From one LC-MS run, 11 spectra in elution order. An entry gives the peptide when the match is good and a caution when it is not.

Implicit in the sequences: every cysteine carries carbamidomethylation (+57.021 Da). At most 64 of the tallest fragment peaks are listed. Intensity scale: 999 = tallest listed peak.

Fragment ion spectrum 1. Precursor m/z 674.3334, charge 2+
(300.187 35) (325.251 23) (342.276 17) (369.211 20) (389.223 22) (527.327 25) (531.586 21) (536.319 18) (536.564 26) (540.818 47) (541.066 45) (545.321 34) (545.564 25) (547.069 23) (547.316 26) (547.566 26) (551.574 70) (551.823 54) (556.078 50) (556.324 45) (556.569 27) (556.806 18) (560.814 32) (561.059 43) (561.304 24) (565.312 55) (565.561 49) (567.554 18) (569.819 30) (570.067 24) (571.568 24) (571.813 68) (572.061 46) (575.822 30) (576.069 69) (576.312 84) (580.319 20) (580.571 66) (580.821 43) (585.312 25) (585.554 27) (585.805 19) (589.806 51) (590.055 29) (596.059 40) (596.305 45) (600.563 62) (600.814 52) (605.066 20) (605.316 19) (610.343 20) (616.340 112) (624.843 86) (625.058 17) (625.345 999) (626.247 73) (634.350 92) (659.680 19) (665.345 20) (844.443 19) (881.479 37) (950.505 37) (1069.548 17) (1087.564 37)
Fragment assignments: 625.35 prec-H3PO4++, 950.51 y9-H3PO4, 1087.56 y10-H3PO4, 881.48 y8, 300.19 b2, 389.22 y3-NH3, 369.21 b3-H3PO4, 844.44 b8-H3PO4, 1069.55 b10-H3PO4
Peptide call: R(+6.02)HS(+79.97)TSSLSPQR(+6.02) [70%] / R(+6.02)HSTSSLS(+79.97)PQR(+6.02) [10%]

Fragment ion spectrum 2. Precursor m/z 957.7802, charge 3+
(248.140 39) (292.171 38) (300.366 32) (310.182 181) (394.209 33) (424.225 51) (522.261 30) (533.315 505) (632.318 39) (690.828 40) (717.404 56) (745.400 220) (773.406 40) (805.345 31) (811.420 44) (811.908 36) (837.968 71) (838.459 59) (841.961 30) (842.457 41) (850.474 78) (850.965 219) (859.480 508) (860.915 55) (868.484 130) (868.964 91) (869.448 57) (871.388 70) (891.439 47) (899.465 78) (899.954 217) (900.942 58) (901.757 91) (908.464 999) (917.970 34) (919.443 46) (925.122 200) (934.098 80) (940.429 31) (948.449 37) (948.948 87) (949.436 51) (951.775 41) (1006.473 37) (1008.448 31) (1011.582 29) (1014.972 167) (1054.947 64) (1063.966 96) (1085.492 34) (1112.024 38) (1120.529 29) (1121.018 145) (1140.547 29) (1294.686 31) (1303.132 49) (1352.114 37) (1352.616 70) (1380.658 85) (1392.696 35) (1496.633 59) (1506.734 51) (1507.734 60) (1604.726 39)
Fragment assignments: 533.32 y5, 745.40 b7, 925.12 prec-H3PO4+++, 1014.97 y24-H3PO4++, 1121.02 b26-H3PO4++, 1063.97 y24++, 934.10 y30+++, 871.39 y9, 1352.62 y29++ iso1, 1054.95 y24-H2O++, 717.40 a7, 1303.13 y29-H3PO4++, 951.78 prec-H2O+++, 842.46 b8, 773.41 y9-H3PO4, 632.32 b6, 248.14 b3-H2O, 1352.11 y29++, 394.21 b4, 1008.45 y10
Peptide call: APPQTHLPSGASSGTGSASATHGGGS(+79.97)PPGTR(+6.02) [90%]

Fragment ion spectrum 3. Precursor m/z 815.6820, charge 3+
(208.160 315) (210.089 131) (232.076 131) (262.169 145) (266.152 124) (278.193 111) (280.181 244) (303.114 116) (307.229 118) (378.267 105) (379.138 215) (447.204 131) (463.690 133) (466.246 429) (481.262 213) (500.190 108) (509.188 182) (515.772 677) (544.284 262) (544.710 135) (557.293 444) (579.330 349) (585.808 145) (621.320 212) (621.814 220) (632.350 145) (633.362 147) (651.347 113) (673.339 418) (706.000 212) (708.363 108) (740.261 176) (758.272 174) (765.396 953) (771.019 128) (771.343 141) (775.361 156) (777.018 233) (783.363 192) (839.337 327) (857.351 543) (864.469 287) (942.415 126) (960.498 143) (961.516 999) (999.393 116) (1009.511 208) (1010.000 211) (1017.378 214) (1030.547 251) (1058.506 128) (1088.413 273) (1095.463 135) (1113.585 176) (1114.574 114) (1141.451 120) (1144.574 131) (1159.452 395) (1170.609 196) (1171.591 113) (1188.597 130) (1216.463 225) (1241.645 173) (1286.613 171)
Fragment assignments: 961.52 y9, 765.40 y7, 515.77 y10-H3PO4++, 857.35 b7, 466.25 y4, 1159.45 b10, 579.33 y5, 839.34 b7-H2O, 864.47 y8, 1088.41 b9, 1030.55 y10-H3PO4, 280.18 y2, 1216.46 b11, 1017.38 b8, 481.26 y9++, 509.19 b8++, 740.26 b6-H2O, 758.27 b6, 262.17 y2-H2O, 544.71 b9++, 232.08 internal-CA, 1188.60 y12-H3PO4, 1141.45 b10-H2O, 303.11 internal-CAA, 708.36 y6, 500.19 b8-H2O++
Peptide call: EM(+15.99)EHNTVCAAGTS(+79.97)PVGEIGEEK(+4.03) [98%]

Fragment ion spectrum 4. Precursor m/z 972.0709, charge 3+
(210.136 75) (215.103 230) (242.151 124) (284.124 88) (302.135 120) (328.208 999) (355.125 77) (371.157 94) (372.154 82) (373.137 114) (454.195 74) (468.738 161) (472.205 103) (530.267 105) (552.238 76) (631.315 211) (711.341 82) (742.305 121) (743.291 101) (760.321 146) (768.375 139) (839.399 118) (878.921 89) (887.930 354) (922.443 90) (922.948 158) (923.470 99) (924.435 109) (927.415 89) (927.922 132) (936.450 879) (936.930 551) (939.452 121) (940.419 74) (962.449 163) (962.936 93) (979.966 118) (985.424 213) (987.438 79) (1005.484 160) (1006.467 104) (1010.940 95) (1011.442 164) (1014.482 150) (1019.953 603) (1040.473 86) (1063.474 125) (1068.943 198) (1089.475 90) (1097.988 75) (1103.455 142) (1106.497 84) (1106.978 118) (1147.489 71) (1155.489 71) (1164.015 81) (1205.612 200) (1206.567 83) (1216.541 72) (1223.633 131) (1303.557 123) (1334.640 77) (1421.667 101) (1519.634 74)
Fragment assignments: 328.21 y2, 936.45 y8, 1019.95 y18-H3PO4++, 936.93 y16++, 887.93 y16-H3PO4++, 215.10 b2, 631.32 y5, 1205.61 y11-H3PO4, 1068.94 y18++, 468.74 y8++, 1005.48 y9-H3PO4, 760.32 y13++, 1103.46 y9, 768.38 y6, 927.92 y16-H2O++, 1063.47 y19-H3PO4++, 1303.56 y11, 302.14 b3, 1106.98 y20-H3PO4++, 839.40 y7, 530.27 y4, 472.21 b5-H2O, 1421.67 y13-H3PO4, 371.16 b4-H2O, 284.12 b3-H2O, 711.34 y13-H3PO4++, 1164.02 y21-H3PO4++, 1334.64 y12-H3PO4, 552.24 y9++, 1519.63 y13, 1216.54 y10
Peptide call: VDSSTNSSPS(+79.97)PQQSESLS(+79.97)PAHTSDFR(+6.02) [95%]

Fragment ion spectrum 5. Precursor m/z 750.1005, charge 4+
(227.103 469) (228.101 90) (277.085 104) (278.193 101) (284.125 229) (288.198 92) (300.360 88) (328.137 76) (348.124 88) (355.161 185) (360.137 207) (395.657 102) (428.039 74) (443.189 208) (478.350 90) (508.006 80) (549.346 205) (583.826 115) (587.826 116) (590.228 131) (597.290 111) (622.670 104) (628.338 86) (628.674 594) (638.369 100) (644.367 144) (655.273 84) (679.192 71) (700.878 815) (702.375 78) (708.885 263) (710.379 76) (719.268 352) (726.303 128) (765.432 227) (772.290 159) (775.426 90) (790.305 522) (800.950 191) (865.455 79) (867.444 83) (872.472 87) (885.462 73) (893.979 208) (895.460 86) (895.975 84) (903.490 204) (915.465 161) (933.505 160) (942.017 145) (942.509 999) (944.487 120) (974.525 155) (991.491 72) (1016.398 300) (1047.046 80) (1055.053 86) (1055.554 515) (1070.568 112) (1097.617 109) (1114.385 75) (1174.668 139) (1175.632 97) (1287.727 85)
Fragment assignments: 942.51 y19++, 628.67 y19+++, 790.31 b9-H3PO4, 1055.55 y21++, 227.10 internal-PE, 719.27 b8-H3PO4, 1016.40 b11-H3PO4, 708.89 y14++, 284.13 internal-EPG, 765.43 y15++, 443.19 b6-H3PO4, 893.98 y18++, 903.49 y9, 800.95 y16++, 355.16 internal-PGEA, 933.51 y19-H2O++, 974.53 y10, 644.37 y13++, 590.23 b7-H3PO4, 587.83 y12++, 597.29 internal-PGEALE, 277.09 internal-M(+15.99)E, 638.37 y6, 288.20 y2, 775.43 y7, 228.10 b3-H2O, 348.12 internal-AM(+15.99)E, 1287.73 y13, 1047.05 y21-NH3++, 1114.39 b11, 885.46 y18-NH3++
Peptide call: GSTS(+79.97)GAM(+15.99)EAPEPGEALELSLAGAHGHGVHK(+4.03) [40%] / GS(+79.97)TSGAM(+15.99)EAPEPGEALELSLAGAHGHGVHK(+4.03) [35%] / GST(+79.97)SGAM(+15.99)EAPEPGEALELSLAGAHGHGVHK(+4.03) [20%]

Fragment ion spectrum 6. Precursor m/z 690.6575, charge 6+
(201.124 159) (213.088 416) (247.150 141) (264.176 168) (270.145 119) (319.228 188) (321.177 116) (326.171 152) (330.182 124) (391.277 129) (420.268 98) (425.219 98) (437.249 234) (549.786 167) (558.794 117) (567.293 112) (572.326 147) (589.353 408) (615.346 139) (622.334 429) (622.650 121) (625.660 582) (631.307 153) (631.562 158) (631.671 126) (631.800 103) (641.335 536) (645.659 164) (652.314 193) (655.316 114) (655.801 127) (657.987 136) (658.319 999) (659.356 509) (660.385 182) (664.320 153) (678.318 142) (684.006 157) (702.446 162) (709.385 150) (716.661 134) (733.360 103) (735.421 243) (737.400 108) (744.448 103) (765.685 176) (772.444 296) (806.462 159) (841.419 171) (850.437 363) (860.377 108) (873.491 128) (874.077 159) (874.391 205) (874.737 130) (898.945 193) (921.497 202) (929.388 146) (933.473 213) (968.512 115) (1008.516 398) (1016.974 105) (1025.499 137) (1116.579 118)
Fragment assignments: 659.36 b6, 589.35 y5, 850.44 y14++, 772.44 b7, 437.25 b8++, 933.47 y16-H3PO4++, 874.39 y21+++, 702.45 y6, 326.17 internal-PDI, 572.33 b5, 615.35 y10++, 873.49 b8, 330.18 b6++, 1116.58 b11-H2O, 558.79 b11-H2O++, 321.18 b6-H2O++, 655.32 y16+++, 567.29 y14+++, 737.40 y12++, 1016.97 y17-H3PO4++, 744.45 a7
Peptide call: R(+6.02)PPSQSLTSSSLSSPDIFDS(+79.97)PS(+79.97)PEEDK(+4.03)EEHISLAHR(+6.02) [25%] / R(+6.02)PPSQSLTS(+79.97)SSLSSPDIFDSPS(+79.97)PEEDK(+4.03)EEHISLAHR(+6.02) [20%] / R(+6.02)PPSQSLTSS(+79.97)SLSSPDIFDSPS(+79.97)PEEDK(+4.03)EEHISLAHR(+6.02) [15%] / R(+6.02)PPSQSLTSSS(+79.97)LSSPDIFDSPS(+79.97)PEEDK(+4.03)EEHISLAHR(+6.02) [10%]

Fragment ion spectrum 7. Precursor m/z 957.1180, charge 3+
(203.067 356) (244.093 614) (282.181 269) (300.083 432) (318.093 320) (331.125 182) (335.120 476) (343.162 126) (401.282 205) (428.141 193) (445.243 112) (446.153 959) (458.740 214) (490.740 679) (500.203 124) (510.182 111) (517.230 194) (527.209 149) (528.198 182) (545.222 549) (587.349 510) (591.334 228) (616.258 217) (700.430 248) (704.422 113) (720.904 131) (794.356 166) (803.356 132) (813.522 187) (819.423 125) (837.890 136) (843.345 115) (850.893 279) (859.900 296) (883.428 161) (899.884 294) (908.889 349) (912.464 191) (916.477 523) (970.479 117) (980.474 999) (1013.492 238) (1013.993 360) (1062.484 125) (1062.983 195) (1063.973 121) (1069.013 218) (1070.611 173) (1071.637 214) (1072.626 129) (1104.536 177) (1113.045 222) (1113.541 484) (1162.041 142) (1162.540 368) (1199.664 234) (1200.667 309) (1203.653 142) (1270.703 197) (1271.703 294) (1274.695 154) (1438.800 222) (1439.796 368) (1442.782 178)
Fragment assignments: 980.47 y8, 490.74 y8++, 916.48 y8-CH4SO, 458.74 y8-CH4SO++, 883.43 y7, 819.42 y7-CH4SO
Peptide call: LSYPPHSVS(+79.97)PTDINTSLPPM(+15.99)SSFHR(+6.02) [15%] / LS(+79.97)YPPHSVSPTDINTSLPPM(+15.99)SSFHR(+6.02) [10%] / LSYPPHSVSPTDINTS(+79.97)LPPM(+15.99)SSFHR(+6.02) [5%]

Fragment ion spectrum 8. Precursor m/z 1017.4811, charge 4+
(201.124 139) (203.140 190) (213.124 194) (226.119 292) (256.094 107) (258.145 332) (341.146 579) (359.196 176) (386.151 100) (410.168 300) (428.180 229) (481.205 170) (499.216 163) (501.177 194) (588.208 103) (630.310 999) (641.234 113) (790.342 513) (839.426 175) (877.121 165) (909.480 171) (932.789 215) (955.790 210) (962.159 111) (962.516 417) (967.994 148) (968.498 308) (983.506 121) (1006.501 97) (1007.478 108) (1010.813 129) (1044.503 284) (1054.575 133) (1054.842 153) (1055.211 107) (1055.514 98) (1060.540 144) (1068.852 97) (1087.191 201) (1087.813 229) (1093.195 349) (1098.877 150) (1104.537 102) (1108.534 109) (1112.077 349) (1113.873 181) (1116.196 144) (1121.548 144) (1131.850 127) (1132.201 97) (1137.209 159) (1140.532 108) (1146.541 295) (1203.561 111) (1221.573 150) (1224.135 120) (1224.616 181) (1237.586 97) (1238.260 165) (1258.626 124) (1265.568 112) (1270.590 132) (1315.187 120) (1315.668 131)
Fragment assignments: 630.31 y6, 341.15 internal-PQD, 790.34 y7, 962.52 b19++, 1093.20 b31+++, 1112.08 b22++, 258.15 b3, 1146.54 b32+++, 428.18 internal-PQDS, 501.18 internal-CPQD, 203.14 y2, 359.20 b4, 909.48 b9, 499.22 internal-PQDSA, 1221.57 b34+++, 1121.55 b11, 1054.58 b21++, 1270.59 y35+++, 1258.63 b25-H3PO4++, 1315.19 b26-H3PO4++, 1224.14 b24++, 1104.54 b11-NH3, 386.15 internal-QCP
Peptide call: SAVTTDATR(+6.02)PDAASQGLLR(+6.02)PSDSHS(+79.97)LSSFTQCPQDSAL [25%] / SAVTTDATR(+6.02)PDAASQGLLR(+6.02)PSDS(+79.97)HSLSSFTQCPQDSAL [20%] / SAVTTDATR(+6.02)PDAASQGLLR(+6.02)PSDSHSLSS(+79.97)FTQCPQDSAL [15%] / SAVTTDATR(+6.02)PDAASQGLLR(+6.02)PSDSHSLS(+79.97)SFTQCPQDSAL [15%]

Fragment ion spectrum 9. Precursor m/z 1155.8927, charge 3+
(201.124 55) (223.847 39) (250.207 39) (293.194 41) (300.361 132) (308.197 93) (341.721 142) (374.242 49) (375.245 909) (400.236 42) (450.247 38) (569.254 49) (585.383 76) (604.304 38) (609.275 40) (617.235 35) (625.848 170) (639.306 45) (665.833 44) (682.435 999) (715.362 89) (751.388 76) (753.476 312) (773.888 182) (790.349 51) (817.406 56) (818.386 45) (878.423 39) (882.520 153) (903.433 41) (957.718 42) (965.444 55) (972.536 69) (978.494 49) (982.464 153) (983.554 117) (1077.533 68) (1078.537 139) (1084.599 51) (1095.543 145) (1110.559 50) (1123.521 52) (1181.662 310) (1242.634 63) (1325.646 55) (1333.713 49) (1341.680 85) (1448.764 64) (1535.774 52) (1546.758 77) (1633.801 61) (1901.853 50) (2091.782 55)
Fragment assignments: 682.44 y6, 375.25 y3, 753.48 y7, 1181.66 y11, 773.89 y14++, 625.85 y12-H3PO4++, 882.52 y8, 982.46 b9, 1095.54 b10, 341.72 y6++, 1078.54 b10-NH3, 983.55 y9, 308.20 internal-PPL, 1341.68 b12, 1546.76 y14, 585.38 y5, 1077.53 b10-H2O, 1448.76 y14-H3PO4, 1242.63 b11, 1633.80 y15, 817.41 y15++, 201.12 b2, 965.44 b9-NH3, 1084.60 y10, 639.31 b6, 665.83 y12-H2O++, 293.19 y5++
Peptide call: LSYGAFTNQIFVSTSTDSPTS(+79.97)PTTEAPPLPPR(+6.02) [95%]

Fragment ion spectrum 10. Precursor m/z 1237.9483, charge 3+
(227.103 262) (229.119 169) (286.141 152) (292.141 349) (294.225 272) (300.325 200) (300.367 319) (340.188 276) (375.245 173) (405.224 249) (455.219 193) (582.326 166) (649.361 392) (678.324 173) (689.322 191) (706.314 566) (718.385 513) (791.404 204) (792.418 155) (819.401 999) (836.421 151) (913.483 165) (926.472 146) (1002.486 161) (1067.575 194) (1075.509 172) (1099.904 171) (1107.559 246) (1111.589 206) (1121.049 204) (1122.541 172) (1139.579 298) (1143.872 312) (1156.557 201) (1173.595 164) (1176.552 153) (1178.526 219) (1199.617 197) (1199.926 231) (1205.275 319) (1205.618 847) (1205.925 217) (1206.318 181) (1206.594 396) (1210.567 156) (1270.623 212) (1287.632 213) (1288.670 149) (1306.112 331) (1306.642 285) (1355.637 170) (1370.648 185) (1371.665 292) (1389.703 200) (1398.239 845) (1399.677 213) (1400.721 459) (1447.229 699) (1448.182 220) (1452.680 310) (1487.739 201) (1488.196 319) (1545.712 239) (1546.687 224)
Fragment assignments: 819.40 b8, 1205.62 prec-H3PO4+++ iso1, 1398.24 y25-H3PO4++, 1447.23 y25++, 706.31 b7, 718.39 y6-H3PO4, 1400.72 b14, 649.36 y5, 292.14 internal-PGH, 1205.28 prec-H3PO4+++, 340.19 internal-IEP, 294.23 y2, 405.22 internal-PGHI, 1107.56 y19-H3PO4++, 1287.63 b13, 1270.62 b13-NH3, 791.40 a8, 1156.56 y19++, 1389.70 y24-H2O++, 678.32 a7, 582.33 internal-PGTVNI, 1173.60 b12, 286.14 b3, 926.47 y15++
Peptide call: DGIEPGHIPGTVNIPFTDFLSQEGLEK(+4.03)S(+79.97)PEEIR(+6.02) [90%]

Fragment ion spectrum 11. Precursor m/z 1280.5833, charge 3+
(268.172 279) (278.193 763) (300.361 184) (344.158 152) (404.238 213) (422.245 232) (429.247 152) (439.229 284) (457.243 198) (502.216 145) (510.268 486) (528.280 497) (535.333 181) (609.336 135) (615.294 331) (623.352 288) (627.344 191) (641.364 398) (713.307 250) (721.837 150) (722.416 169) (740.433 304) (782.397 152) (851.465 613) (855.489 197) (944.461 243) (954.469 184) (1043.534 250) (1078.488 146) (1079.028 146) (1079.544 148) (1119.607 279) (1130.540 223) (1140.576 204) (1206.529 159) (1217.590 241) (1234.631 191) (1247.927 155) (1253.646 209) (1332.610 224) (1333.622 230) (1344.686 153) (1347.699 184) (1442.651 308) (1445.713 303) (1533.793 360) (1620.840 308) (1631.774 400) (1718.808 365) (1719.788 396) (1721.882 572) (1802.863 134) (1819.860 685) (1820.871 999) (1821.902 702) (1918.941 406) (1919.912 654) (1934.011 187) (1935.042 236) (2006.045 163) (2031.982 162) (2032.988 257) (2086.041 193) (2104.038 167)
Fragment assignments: 268.17 y2, 1043.53 y19++, 1253.65 y11, 1140.58 y10, 2086.04 y19, 627.34 y11++, 954.47 y8, 1247.93 prec-H3PO4+++
Peptide call: ADS(+79.97)PHVS(+79.97)GSEADVASLAPVDSSFSLLSVSHALYDSR(+6.02) [30%] / ADS(+79.97)PHVSGS(+79.97)EADVASLAPVDSSFSLLSVSHALYDSR(+6.02) [10%] / ADS(+79.97)PHVSGSEADVAS(+79.97)LAPVDSSFSLLSVSHALYDSR(+6.02) [5%] / ADSPHVS(+79.97)GS(+79.97)EADVASLAPVDSSFSLLSVSHALYDSR(+6.02) [5%]

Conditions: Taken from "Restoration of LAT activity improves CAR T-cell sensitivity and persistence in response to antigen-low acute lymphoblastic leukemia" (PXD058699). Sample from Homo sapiens. Experimental condition: strain: Jurkat (CD22BBz CAR clone) co-incubated with NALM6; material: cells; time: 15 min co-incubation; extract: phosphopeptides (TiO2 and Fe-NTA enrichment); fraction: high pH fraction 11. enzyme=trypsin. Instrument: Q Exactive HF-X (fragmentation by HCD).